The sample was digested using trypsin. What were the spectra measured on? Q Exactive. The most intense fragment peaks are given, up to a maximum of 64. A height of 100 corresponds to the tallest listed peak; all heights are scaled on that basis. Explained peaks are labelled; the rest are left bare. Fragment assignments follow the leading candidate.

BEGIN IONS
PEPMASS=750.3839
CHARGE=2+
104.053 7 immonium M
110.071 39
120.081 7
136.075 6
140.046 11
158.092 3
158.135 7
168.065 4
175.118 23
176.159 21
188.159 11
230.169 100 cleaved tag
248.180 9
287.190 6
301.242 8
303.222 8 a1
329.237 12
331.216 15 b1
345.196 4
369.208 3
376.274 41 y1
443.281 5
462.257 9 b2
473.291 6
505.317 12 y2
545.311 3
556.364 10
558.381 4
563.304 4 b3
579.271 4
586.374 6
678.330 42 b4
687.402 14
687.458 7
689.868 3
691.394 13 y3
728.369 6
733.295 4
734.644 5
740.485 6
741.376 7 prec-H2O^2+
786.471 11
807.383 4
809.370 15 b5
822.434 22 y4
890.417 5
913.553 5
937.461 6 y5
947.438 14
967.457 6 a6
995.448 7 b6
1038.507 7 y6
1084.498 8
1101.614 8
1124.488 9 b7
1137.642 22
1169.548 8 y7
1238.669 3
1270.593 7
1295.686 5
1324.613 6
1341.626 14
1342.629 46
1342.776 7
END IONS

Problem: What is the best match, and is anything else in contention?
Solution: (+229.16)-TMTDMWEK(+229.16), probability 99%

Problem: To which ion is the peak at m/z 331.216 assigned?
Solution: m/z 331.216 corresponds to b1, i.e. the first residue (T), charge 1+.

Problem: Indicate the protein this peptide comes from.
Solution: acylaminoacyl-peptidase (NEMVEDRAFT_v1g167135, A7S6Q1), residues 641 to 648.

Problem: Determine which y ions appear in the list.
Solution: y1, y2, y3, y4, y5, y6 and y7.